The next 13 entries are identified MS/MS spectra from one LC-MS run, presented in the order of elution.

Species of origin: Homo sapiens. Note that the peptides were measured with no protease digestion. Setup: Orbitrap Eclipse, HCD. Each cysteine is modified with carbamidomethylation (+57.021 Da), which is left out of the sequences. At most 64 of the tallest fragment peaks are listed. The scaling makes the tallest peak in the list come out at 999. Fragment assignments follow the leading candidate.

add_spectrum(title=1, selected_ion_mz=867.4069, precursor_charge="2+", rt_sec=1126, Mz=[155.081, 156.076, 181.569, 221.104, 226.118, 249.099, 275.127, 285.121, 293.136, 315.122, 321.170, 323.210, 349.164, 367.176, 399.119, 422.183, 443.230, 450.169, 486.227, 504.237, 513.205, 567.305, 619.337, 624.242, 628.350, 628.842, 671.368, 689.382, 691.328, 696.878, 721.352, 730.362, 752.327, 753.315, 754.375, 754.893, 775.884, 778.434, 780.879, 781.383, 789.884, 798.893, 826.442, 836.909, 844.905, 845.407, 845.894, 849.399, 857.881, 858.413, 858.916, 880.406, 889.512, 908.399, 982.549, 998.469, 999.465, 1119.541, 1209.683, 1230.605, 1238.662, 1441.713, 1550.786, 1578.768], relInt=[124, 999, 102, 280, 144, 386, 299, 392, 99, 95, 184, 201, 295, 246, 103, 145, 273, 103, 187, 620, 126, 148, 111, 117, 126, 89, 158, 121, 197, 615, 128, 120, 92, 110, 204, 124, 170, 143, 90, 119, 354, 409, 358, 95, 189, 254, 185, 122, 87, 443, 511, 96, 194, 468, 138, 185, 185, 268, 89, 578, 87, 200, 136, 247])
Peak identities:
156.076,y_1 +H
293.136,y_2 +H
504.237,y_5 +PGG
826.442,y_8 +PPK
982.549,y_9 +R
1238.662,y_11 +QQ
696.878,y_13^2+ +GP
754.375,y_14^2+ +D
399.119,b_4
624.242,b_6 +PQ
908.399,b_8 +QR
1230.605,b_11 +PPK
1441.713,b_14 +PGG
721.352,b_14^2+
1578.768,b_15 +H
789.884,b_15^2+
275.127,y_2-H2O
780.879,b_15-H2O^2+
781.383,b_15-NH3^2+
880.406,a_8
858.413,precursor-H2O^2+
858.916,precursor-NH3^2+
323.210,int(PPK)
349.164,int(PGGH)
Candidate: (-17.03)-QDDGPQQRPPKPGGHH
Certainty: 99%
Mods: cyclisation to pyroglutamate on the N-terminus

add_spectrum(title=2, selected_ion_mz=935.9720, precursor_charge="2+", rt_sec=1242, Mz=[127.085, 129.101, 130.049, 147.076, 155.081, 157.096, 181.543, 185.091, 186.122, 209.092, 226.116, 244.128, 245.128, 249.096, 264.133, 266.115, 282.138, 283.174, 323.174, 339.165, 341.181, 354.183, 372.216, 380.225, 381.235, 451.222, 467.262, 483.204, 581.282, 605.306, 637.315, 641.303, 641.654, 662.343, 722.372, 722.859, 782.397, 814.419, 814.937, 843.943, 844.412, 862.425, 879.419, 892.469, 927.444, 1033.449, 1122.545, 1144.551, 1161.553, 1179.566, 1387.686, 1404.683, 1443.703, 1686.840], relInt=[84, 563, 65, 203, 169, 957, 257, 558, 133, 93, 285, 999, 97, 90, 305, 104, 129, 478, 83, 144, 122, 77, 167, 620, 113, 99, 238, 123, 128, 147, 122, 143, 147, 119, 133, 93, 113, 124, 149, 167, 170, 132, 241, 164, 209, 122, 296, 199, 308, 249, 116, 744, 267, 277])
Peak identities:
147.076,y_1 +Q
244.128,y_2 +P
1122.545,y_10
1179.566,y_11 +G
1404.683,y_13 +PQ
1686.840,y_16 +PGK
843.943,y_16^2+
892.469,y_17^2+ +P
185.091,b_2 +SP
339.165,b_4 +PG
467.262,b_5 +K
814.419,b_16^2+
130.049,y_1-NH3
226.116,y_2-H2O
1161.553,y_11-H2O
581.282,y_11-H2O^2+
264.133,b_3-H2O
157.096,a_2
927.444,precursor-NH3^2+
127.085,int(PG-CO)
155.081,int(PG)
186.122,int(GK)
283.174,int(PGK)
380.225,int(PPGK)
605.306,int(PQGPPQ)
Candidate: SPPGKPQGPPQQEGNKPQ
Certainty: 90%
Mods: none

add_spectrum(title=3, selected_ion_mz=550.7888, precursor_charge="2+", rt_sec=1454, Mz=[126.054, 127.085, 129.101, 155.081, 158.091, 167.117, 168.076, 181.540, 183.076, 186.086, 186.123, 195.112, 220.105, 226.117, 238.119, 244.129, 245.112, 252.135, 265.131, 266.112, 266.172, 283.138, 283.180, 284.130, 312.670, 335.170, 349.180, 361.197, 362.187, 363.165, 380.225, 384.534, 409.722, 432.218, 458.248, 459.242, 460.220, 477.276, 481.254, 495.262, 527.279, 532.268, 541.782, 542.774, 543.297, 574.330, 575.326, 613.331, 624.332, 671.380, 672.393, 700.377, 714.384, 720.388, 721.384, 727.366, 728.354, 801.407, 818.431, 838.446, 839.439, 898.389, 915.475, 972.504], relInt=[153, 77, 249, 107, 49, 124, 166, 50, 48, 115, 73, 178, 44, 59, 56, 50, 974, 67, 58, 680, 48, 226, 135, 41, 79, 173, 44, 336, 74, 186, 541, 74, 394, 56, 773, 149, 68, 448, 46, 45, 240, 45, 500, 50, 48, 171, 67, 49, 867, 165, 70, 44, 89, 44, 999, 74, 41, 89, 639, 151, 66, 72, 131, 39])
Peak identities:
245.112,y_2 +PE
527.279,y_5 +PGK
624.332,y_6 +P
312.670,y_6^2+
721.384,y_7 +P
361.197,y_7^2+
818.431,y_8 +P
409.722,y_8^2+
458.248,y_9^2+ +P
972.504,y_10 +G
186.086,b_2 +QG
283.138,b_3 +P
801.407,y_8-NH3
168.076,b_2-H2O
265.131,b_3-H2O
266.112,b_3-NH3
363.165,b_4-NH3
460.220,b_5-NH3
838.446,b_9-H2O
839.439,b_9-NH3
158.091,a_2
541.782,precursor-H2O^2+
127.085,int(GP-CO)
155.081,int(GP)
167.117,int(PP-CO)
186.123,int(GK)
195.112,int(PP)
252.135,int(GPP)
380.225,int(PPGK)
477.276,int(PPPGK)
574.330,int(PPPPGK)
Candidate: QGPPPPPGKPE
Certainty: 99%
Mods: none

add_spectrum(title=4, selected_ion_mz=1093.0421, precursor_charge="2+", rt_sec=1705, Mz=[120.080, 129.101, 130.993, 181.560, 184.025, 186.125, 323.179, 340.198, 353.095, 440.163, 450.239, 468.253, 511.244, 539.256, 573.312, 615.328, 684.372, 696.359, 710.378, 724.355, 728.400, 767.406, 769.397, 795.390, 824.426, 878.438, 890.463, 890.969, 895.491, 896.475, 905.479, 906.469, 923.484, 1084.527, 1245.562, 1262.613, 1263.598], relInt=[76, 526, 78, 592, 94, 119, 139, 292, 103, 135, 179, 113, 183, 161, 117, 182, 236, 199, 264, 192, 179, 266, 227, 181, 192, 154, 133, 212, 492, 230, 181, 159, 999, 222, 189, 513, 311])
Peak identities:
1262.613,y_12
573.312,b_6
710.378,b_7 +H
767.406,b_8 +G
824.426,b_9 +G
923.484,b_10 +V
769.397,b_16^2+
890.463,b_18^2+ +IE
1245.562,y_12-NH3
905.479,b_10-H2O
906.469,b_10-NH3
895.491,a_10
1084.527,precursor-NH3^2+
186.125,int(GK)
340.198,int(PGGK)
468.253,int(PGGKQ)
615.328,int(PGGKQF)
120.080,imm. F
890.969,b_18^2+ M+1
Candidate: KAGKGMHGGVPGGKQFIENGSE
Certainty: 90%
Mods: none

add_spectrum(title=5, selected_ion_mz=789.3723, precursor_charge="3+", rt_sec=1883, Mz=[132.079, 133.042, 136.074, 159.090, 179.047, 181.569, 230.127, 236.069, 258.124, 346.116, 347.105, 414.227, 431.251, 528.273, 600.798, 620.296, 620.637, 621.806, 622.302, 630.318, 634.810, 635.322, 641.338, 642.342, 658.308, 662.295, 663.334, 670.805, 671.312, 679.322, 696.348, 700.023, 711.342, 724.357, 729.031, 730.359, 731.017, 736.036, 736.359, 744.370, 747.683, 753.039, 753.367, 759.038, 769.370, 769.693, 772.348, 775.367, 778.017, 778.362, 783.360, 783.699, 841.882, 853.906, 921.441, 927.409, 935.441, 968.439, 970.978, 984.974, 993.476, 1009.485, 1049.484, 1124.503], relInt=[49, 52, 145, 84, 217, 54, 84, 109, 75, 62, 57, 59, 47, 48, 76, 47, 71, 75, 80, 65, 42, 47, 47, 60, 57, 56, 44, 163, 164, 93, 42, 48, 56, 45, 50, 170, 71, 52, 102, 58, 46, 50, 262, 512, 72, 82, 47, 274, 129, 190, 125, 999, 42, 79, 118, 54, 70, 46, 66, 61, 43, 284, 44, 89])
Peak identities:
179.047,y_1 +C
236.069,y_2 +G
1009.485,y_8
1124.503,y_9 +D
841.882,y_13^2+
258.124,b_2 +AW
414.227,b_3 +R
528.273,b_4 +N
621.806,b_9^2+
679.322,b_10^2+ +D
346.116,y_3-H2O
347.105,y_3-NH3
968.439,y_15-NH3^2+
670.805,b_10-NH3^2+
993.476,b_15-NH3^2+
230.127,a_2
783.360,precursor-H2O^3+
783.699,precursor-NH3^3+
133.042,imm. C(cam)
136.074,imm. Y
159.090,imm. W
622.302,b_9^2+ M+1
671.312,b_10-NH3^2+ M+1
Candidate: AWRNRCQNRDVRQYVQGC
Certainty: 90%
Mods: only the fixed ones

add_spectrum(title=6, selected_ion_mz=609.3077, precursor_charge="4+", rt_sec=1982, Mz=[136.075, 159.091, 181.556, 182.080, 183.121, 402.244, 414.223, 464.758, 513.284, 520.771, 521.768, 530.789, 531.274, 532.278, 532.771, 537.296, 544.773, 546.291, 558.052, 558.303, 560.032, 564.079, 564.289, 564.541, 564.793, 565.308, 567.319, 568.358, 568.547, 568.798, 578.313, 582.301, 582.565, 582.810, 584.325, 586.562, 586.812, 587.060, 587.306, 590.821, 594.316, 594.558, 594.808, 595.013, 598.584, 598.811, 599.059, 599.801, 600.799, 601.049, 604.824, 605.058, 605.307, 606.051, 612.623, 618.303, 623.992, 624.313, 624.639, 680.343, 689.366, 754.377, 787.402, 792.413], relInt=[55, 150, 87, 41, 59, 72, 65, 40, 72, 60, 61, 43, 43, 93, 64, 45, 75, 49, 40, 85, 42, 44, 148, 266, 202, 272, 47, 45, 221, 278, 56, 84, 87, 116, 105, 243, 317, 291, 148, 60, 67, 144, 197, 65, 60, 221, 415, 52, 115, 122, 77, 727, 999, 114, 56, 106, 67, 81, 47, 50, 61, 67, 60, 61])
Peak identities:
182.080,y_1 +Y
565.308,y_4 +VRQ
680.343,y_5 +D
414.223,b_3 +RAW
513.284,b_4 +V
584.325,b_5 +A
520.771,b_8^2+ +WRN
605.058,precursor-NH3^4+
136.075,imm. Y
159.091,imm. W
605.307,precursor-NH3^4+ M+1
Candidate: RAWVAWRNRCQNRDVRQY
Certainty: 90%
Mods: only the fixed ones

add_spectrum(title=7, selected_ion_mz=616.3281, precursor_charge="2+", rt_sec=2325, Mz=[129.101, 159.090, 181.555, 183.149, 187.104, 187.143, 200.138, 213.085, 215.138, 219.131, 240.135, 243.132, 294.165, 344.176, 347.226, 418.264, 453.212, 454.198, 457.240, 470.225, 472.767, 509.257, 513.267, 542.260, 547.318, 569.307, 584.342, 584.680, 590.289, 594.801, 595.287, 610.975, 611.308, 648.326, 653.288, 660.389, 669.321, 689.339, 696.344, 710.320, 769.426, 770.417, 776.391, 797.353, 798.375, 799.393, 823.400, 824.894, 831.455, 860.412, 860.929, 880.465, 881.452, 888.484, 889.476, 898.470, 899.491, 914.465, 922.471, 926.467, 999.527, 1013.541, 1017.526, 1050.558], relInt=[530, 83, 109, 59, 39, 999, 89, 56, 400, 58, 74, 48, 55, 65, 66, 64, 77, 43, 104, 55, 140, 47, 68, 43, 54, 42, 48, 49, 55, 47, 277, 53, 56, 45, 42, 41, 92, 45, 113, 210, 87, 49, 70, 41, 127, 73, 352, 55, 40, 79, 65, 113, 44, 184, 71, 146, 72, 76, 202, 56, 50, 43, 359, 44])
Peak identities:
219.131,y_2 +VT
347.226,y_3 +K
418.264,y_4 +A
547.318,y_5 +E
660.389,y_6 +L
831.455,y_8 +GN
888.484,y_9 +G
1017.526,y_10 +E
509.257,y_10^2+
215.138,b_2 +TL
344.176,b_3 +E
1013.541,b_10
999.527,y_10-H2O
797.353,b_8-NH3
187.143,a_2
Candidate: TLEGGNLEAKVT
Certainty: 99%
Mods: none

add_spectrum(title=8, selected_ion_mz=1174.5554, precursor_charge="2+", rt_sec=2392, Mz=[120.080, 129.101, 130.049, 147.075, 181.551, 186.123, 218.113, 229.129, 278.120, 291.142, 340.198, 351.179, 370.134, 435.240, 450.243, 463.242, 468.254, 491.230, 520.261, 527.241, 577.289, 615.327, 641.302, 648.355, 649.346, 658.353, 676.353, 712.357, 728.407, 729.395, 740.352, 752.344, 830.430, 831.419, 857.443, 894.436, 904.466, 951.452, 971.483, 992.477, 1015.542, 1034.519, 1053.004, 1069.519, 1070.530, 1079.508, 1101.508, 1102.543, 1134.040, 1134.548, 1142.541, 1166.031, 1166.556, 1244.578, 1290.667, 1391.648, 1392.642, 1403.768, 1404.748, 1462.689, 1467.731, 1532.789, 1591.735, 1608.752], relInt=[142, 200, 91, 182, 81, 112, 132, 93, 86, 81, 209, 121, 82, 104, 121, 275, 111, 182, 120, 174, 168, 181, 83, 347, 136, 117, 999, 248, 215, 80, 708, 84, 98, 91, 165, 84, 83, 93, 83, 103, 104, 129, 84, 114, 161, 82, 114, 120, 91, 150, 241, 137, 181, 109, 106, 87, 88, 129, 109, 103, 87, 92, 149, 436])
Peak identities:
147.075,y_1 +Q
218.113,y_2 +A
1608.752,y_15
186.123,b_2 +GK
527.241,b_5 +GM(+15.99)H
740.352,b_8 +GGV
894.436,b_10 +PG
951.452,b_11 +G
1467.731,b_15
992.477,b_20^2+
1101.508,b_22^2+ +FA
130.049,y_1-NH3
1591.735,y_15-NH3
463.242,b_5-CH4SO
520.261,b_6-CH4SO
676.353,b_8-CH4SO
830.430,b_10-CH4SO
1015.542,b_12-CH4SO
1290.667,b_14-CH4SO
1532.789,b_16-CH4SO
712.357,a_8
1166.031,precursor-NH3^2+
340.198,int(PGGK)
351.179,int(HGGV)
468.254,int(PGGKQ)
615.327,int(PGGKQF)
120.080,imm. F
Candidate: GKGM(+15.99)HGGVPGGKQFIENGSEFAQ
Certainty: 90%
Mods: oxidation on M4

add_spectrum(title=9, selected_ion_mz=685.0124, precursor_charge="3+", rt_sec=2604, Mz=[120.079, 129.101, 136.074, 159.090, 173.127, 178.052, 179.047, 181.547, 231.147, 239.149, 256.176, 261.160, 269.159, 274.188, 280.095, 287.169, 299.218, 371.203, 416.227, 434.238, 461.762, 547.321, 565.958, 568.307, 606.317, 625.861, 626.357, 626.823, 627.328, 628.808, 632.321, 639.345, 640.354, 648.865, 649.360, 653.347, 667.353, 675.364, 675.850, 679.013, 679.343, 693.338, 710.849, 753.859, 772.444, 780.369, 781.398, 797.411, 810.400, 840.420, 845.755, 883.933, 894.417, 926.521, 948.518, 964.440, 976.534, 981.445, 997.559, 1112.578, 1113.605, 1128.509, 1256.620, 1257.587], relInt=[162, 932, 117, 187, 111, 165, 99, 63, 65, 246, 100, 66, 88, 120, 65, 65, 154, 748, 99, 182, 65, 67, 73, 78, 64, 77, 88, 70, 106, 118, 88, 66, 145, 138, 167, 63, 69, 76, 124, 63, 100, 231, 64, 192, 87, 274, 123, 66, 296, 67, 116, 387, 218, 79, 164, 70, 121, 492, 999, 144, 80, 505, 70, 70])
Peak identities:
179.047,y_1 +C
280.095,y_2 +T
693.338,y_6
780.369,y_7 +S
894.417,y_8 +N
981.445,y_9 +S
1128.509,y_10 +F
1256.620,y_11 +K
628.808,y_11^2+
753.859,y_13^2+ +SY
810.400,y_14^2+ +L
883.933,y_15^2+ +F
632.321,y_16^3+ +K
287.169,b_3 +GTK
434.238,b_4 +F
547.321,b_5 +L
797.411,b_7 +SY
269.159,b_3-H2O
416.227,b_4-H2O
679.013,precursor-H2O^3+
679.343,precursor-NH3^3+
120.079,imm. F
136.074,imm. Y
Candidate: GTKFLSYKFSNSGSRITC
Certainty: 90%
Mods: only the fixed ones

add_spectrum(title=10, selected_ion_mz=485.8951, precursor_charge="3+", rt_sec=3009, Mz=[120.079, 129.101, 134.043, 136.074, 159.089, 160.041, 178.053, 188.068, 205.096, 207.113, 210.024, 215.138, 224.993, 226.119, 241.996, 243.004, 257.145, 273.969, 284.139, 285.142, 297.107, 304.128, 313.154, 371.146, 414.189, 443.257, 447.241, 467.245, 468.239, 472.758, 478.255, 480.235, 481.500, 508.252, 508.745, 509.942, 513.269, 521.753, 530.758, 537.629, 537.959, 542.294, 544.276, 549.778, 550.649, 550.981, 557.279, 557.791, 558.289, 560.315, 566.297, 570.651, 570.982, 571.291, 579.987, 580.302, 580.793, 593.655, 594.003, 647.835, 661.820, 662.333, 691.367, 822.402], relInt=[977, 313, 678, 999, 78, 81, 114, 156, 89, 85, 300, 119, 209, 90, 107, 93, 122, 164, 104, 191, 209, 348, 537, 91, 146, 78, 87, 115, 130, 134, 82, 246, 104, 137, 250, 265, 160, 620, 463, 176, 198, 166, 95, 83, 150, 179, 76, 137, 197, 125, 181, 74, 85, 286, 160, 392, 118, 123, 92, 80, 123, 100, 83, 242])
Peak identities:
134.043,y_1 +D
297.107,y_2 +Y
447.241,b_4
560.315,b_5 +L
691.367,b_6 +M
822.402,b_7 +M
480.235,b_8^2+ +H
530.758,b_9^2+ +T
580.302,b_10^2+ +V
661.820,b_11^2+ +Y
226.119,b_2-NH3
521.753,b_9-H2O^2+
571.291,b_10-H2O^2+
205.096,int(FG)
120.079,imm. F
136.074,imm. Y
Candidate: KNFGLMMHTVYD
Certainty: 99%
Mods: none

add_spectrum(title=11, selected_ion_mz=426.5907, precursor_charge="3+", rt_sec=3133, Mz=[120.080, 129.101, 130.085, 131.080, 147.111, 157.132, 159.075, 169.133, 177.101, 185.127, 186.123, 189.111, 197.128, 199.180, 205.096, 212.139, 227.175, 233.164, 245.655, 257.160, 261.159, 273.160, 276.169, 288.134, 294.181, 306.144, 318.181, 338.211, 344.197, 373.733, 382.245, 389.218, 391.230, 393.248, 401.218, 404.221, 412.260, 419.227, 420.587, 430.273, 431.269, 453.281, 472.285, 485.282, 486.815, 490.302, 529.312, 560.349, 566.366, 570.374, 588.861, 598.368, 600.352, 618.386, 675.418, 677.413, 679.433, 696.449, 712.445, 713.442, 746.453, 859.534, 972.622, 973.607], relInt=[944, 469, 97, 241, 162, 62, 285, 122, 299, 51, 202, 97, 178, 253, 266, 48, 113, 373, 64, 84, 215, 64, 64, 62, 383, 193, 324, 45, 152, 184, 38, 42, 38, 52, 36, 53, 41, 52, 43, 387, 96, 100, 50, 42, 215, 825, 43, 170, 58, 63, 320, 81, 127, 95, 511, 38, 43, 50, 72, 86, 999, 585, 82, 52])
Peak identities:
147.111,y_1 +K
294.181,y_2 +F
393.248,y_3 +V
197.128,y_3^2+
490.302,y_4 +P
245.655,y_4^2+
618.386,y_5 +K
675.418,y_6 +G
338.211,y_6^2+
746.453,y_7 +A
373.733,y_7^2+
859.534,y_8 +L
430.273,y_8^2+
972.622,y_9 +L
486.815,y_9^2+
560.349,y_10^2+ +F
588.861,y_11^2+ +G
159.075,b_2 +TG
306.144,b_3 +F
419.227,b_4 +L
129.101,y_1-H2O
130.085,y_1-NH3
276.169,y_2-H2O
288.134,b_3-H2O
401.218,b_4-H2O
131.080,a_2
420.587,precursor-H2O^3+
157.132,int(LA-CO)
177.101,int(GF-CO)
185.127,int(LA)
186.123,int(GK)
199.180,int(LL-CO)
205.096,int(GF)
227.175,int(LL)
233.164,int(FL-CO)
257.160,int(AGK)
261.159,int(FL)
318.181,int(GFL)
344.197,int(PVF)
382.245,int(GKPV)
120.080,imm. F
Candidate: TGFLLAGKPVFK
Certainty: 99%
Mods: none

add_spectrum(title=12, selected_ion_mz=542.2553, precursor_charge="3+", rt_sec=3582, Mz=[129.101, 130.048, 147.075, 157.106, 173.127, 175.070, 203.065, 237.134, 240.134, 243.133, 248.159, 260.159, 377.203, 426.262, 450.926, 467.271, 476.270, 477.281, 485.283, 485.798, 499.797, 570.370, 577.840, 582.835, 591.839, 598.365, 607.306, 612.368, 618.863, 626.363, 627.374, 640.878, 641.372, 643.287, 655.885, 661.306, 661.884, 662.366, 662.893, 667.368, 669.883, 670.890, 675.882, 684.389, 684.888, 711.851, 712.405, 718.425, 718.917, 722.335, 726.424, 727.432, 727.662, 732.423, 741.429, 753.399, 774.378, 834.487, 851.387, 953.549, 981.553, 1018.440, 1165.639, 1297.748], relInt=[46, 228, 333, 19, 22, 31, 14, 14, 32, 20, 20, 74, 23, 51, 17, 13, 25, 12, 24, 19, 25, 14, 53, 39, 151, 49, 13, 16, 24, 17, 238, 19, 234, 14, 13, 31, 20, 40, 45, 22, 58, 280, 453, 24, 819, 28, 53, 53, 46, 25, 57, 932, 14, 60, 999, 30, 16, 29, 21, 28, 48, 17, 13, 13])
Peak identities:
248.159,y_2 +KT
377.203,y_3 +E
476.270,y_4 +V
607.306,y_5 +M
722.335,y_6 +D
851.387,y_7 +E
711.851,y_12^2+
203.065,b_2 +DS
661.306,b_6
774.378,b_7 +L
1018.440,b_9 +ED
643.287,b_6-H2O
175.070,a_2
Candidate: DSGCKLLEDMVEKT
Certainty: 90%
Mods: only the fixed ones

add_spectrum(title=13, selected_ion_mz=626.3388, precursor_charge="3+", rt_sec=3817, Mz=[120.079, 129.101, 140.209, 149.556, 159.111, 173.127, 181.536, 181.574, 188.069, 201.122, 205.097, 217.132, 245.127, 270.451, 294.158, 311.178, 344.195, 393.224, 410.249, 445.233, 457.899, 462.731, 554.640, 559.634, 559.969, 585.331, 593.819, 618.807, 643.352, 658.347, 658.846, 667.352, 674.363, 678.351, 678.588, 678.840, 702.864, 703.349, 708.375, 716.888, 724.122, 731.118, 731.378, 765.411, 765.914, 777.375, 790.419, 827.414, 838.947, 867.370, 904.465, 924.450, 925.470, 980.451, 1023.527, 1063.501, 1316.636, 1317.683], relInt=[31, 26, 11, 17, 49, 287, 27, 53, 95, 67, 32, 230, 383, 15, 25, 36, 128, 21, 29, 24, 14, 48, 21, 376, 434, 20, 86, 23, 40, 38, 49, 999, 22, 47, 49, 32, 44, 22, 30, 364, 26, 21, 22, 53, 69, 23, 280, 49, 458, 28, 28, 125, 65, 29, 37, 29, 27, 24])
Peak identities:
924.450,y_8
462.731,y_8^2+
1023.527,y_9 +V
667.352,y_12^2+ +PGR
716.888,y_13^2+ +V
790.419,y_14^2+ +F
838.947,y_15^2+ +P
559.634,y_15^3+
201.122,b_2 +SL
658.347,y_12-H2O^2+
658.846,y_12-NH3^2+
708.375,y_13-NH3^2+
173.127,a_2
217.132,int(PF-CO)
245.127,int(PF)
344.195,int(PFV)
410.249,int(VPGR)
120.079,imm. F
559.969,y_15^3+ M+1
Candidate: SLPFVPGRVPPSSFSRF
Certainty: 90%
Mods: none